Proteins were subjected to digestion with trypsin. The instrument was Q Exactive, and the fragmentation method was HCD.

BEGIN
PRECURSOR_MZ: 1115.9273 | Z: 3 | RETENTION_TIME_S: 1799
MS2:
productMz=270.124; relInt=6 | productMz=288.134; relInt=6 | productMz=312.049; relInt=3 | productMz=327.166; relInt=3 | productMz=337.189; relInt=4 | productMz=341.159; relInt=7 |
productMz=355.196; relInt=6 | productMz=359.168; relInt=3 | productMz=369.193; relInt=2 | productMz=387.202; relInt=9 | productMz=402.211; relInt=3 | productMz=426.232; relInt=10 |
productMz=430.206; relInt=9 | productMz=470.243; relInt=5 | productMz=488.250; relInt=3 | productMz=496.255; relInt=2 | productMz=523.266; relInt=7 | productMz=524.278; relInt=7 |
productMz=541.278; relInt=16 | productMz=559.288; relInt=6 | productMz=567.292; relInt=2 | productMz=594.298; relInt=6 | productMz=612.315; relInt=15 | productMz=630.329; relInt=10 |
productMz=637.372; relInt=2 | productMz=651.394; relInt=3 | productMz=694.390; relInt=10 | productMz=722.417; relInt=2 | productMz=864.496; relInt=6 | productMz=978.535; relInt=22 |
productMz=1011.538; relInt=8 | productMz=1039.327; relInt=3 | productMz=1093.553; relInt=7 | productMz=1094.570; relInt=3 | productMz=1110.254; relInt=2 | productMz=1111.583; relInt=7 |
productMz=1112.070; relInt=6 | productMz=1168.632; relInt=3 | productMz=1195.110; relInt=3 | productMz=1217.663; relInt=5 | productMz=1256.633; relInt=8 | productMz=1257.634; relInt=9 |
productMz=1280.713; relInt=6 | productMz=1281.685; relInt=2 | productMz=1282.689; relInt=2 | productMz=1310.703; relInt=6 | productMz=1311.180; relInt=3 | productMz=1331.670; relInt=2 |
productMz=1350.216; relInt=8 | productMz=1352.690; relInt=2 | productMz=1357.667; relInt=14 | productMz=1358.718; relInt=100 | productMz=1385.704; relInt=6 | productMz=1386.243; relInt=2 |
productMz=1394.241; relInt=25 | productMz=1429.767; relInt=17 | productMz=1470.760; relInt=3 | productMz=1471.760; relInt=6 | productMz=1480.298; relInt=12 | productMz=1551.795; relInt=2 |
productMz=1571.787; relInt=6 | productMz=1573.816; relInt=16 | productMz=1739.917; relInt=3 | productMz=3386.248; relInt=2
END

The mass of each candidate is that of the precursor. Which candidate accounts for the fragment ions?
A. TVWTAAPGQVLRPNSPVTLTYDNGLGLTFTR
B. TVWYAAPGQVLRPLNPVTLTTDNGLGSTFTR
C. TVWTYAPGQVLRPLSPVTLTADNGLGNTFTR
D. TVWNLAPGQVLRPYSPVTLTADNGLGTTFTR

It's A: TVWTAAPGQVLRPNSPVTLTYDNGLGLTFTR. The counts of b and y ions that match are 23 for A, 3 for B, 5 for C and 5 for D.

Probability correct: 0.95
Lower-ranked matches: TWVTAAPGQVLRPNSPVTLTYDNGLGLTFTR (prob. 0.05)
Ions assigned for the leading candidate: 524.28: y4+ | 637.37: y5+ | 694.39: y6+ | 864.50: y8+ | 978.54: y9+ | 1093.55: y10+ | 1256.63: y11+ | 1357.67: y12+ | 1470.76: y13+ | 1571.79: y14+ | 1111.58: y20++ | 1217.66: y22++ | 1281.69: y23++ | 1358.72: y25++ | 1394.24: y26++ | 1429.77: y27++ | 1480.30: y28++ | 387.20: b3+ | 488.25: b4+ | 559.29: b5+ | 630.33: b6+ | 1011.54: b10+ | 1280.71: b12+ | 1350.22: y25-NH3++ | 1471.76: y28-NH3++ | 369.19: b3-H2O+ | 470.24: b4-H2O+ | 541.28: b5-H2O+ | 612.32: b6-H2O+ | 1110.25: precursor-NH3+++ | 270.12: int(WT-H2O) | 288.13: int(WT) | 430.21: int(WTAA) | 651.39: int(PGQVLR) | 1257.63: y11+ isotope